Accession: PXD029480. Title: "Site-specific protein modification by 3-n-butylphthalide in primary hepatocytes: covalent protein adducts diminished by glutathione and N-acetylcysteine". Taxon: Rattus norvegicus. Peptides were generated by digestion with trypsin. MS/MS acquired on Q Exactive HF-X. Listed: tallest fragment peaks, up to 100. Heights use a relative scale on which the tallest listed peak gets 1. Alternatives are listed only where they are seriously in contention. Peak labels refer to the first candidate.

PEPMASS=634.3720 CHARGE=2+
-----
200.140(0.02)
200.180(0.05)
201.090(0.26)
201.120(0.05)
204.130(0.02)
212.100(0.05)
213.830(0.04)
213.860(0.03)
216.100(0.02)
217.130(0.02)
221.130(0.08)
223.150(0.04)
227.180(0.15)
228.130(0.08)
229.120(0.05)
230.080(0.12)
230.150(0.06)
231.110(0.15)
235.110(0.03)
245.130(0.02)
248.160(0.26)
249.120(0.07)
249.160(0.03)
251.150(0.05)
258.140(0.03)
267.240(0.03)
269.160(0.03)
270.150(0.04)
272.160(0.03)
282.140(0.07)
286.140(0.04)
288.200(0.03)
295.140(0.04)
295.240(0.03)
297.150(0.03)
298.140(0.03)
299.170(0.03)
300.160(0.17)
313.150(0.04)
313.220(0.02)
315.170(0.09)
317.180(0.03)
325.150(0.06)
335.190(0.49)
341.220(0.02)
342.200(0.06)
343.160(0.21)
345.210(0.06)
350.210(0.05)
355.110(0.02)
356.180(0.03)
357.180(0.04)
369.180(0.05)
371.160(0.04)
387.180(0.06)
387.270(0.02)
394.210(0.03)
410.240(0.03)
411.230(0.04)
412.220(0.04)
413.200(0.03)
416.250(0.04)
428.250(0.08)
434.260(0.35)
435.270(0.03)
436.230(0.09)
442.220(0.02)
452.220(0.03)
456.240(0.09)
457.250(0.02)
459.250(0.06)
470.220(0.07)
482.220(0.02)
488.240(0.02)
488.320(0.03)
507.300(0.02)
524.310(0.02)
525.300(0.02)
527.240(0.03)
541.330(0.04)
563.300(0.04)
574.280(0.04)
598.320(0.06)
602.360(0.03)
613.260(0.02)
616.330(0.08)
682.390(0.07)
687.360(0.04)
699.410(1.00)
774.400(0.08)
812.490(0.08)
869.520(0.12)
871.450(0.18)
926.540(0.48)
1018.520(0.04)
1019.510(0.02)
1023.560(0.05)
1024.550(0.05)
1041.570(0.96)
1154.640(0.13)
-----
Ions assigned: no assignments
Peptide call: unassigned